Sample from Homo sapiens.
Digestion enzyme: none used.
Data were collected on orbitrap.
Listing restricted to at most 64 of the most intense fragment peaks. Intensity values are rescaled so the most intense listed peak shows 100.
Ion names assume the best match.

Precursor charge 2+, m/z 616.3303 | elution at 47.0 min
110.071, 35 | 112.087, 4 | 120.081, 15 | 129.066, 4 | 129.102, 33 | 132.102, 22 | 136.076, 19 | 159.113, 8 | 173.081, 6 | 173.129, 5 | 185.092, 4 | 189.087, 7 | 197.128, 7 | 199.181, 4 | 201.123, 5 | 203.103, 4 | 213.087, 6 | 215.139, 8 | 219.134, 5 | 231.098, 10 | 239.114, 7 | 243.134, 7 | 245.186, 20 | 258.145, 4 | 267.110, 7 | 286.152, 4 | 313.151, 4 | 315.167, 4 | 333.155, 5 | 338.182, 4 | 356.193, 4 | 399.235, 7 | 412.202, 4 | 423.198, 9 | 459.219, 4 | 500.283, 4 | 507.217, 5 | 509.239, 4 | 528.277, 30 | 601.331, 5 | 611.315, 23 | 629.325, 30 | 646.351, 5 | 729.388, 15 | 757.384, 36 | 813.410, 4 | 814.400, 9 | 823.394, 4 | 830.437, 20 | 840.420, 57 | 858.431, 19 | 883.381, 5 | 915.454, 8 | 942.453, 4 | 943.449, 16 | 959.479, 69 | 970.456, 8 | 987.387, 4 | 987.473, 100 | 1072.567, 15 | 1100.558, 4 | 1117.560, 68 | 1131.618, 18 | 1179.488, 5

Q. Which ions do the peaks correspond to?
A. 112.087: Imm-R-NH3 | 132.102: y1 | 203.103: int ET-CO | 213.087: int ET-H2O | 215.139: int EI-CO | 231.098: int ET | 243.134: int EI | 245.186: y2 | 286.152: b2 | 315.167: b5^2 | 399.235: b3 | 500.283: a4 | 528.277: b4 | 601.331: a5 | 611.315: b5-H2O | 629.325: b5 | 729.388: a6 | 757.384: b6 | 830.437: a7 | 840.420: b7-H2O | 858.431: b7 | 959.479: a8 | 970.456: b8-NH3 | 987.473: b8 | 1072.567: a9 | 1100.558: b9

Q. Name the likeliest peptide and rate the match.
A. REIETQTELL
Assignment confidence: high, 99%
Runners-up: nothing close